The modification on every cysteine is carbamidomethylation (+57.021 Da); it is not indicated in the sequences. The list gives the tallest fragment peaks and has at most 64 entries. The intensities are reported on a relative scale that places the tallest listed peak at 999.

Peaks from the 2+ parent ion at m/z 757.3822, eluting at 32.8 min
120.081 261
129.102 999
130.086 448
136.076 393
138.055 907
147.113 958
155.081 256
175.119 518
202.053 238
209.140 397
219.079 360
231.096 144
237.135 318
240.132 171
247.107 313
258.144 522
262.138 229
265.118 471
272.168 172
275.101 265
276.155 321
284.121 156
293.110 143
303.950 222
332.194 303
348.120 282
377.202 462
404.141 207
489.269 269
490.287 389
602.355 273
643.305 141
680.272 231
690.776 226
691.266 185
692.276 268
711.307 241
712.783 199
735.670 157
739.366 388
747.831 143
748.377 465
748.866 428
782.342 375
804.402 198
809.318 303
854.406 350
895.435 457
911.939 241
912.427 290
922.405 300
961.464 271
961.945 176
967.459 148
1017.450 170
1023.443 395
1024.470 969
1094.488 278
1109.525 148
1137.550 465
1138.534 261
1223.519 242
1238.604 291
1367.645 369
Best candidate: (-17.03)-QAQREDALELTEK
Confidence: 0.99
Modified residues: cyclisation to pyroglutamate on the N-terminus
Formula: C63H104N18O25
Error: +5.2 ppm
Organism: Homo sapiens
Ions assigned: 129.102 is y1-18 | 130.086 is y1-17 | 147.113 is y1 | 155.081 is a2 | 258.144 is y2-18 | 276.155 is y2 | 377.202 is y3 | 490.287 is y4 | 711.307 is b6 | 748.377 is precursor-18^2 | 748.866 is precursor-17^2 | 782.342 is b7 | 895.435 is b8 | 1024.470 is b9 | 1137.550 is b10 | 1238.604 is b11 | 1367.645 is b12

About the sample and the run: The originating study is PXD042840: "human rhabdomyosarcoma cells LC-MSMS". Organism(s): Homo sapiens. Experimental condition: strain: RD cell line; EV-A71 strain H; material: cells; medium: DMEM with 2% FBS; treatment: EV-A71 infection + Pien Tze Huang; dose: 20 µg/mL Pien Tze Huang; MOI 0.01; time: 24 h. Proteolysis was carried out with trypsin. The measurements used Q Exactive HF as the mass spectrometer and HCD for fragmentation.